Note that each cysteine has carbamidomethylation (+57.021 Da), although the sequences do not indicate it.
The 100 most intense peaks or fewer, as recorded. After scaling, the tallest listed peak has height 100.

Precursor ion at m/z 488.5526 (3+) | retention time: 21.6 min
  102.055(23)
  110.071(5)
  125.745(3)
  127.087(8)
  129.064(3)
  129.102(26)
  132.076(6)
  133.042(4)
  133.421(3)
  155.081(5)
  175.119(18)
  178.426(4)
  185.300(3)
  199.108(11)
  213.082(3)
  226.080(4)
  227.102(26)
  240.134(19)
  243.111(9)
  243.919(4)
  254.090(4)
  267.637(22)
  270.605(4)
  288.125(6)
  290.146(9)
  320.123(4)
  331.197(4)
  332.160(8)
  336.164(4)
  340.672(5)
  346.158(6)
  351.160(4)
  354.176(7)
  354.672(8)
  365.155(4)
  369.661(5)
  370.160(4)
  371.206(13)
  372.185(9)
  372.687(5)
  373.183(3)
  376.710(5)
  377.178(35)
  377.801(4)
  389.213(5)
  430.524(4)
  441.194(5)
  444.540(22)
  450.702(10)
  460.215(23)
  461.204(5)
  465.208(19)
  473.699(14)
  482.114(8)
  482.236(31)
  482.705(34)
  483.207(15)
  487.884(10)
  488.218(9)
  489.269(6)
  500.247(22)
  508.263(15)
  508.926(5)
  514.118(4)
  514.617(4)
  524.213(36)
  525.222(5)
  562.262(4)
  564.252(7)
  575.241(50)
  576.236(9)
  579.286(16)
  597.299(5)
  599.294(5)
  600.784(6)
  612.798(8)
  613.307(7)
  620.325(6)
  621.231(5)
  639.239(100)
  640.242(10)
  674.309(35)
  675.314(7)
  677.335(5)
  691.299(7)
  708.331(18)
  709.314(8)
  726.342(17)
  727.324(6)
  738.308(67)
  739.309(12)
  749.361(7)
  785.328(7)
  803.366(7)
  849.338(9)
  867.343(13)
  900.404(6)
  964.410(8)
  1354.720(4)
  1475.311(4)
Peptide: EKNQPEVDM(ox)SDR (99%)
Formula: C57H94N18O25S
Calculated mass: 1462.6358 Da
Precursor error: +0.1 ppm
Protein match: Ras suppressor protein 1 (RSU1, Q15404)
Organism: Homo sapiens
Observed mass: 1462.636 Da
What each peak is:
ion	m/z
a1	102.055
y1	175.119
int(PE-28)	199.108
int(PE)	227.102
b2-18	240.134
int(NQ)	243.111
y5-64^2+	288.125
y2	290.146
y5^2+	320.123
b3-18	354.176
b6-18^2+	354.672
y6^2+	369.661
y6^2+ isotope	370.160
int(KNQ)	371.206
b3	372.185
y3	377.178
int(PEVD)	441.194
y4-64	460.215
y8-18^2+	473.699
b4-18	482.236
y8^2+	482.705
y8^2+ isotope	483.207
b4	500.247
y4	524.213
y5-64	575.241
b5-18	579.286
b5	597.299
y5-18	621.231
y5	639.239
y5 isotope	640.242
y6-64	674.309
y6-64 isotope	675.314
b6-18	708.331
b6-17	709.314
b6	726.342
y6	738.308
y6 isotope	739.309
y7-18	849.338
y7	867.343
y8-64	900.404
y8	964.410

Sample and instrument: Source species: Homo sapiens. Proteins were digested with trypsin. The fragmentation method was HCD.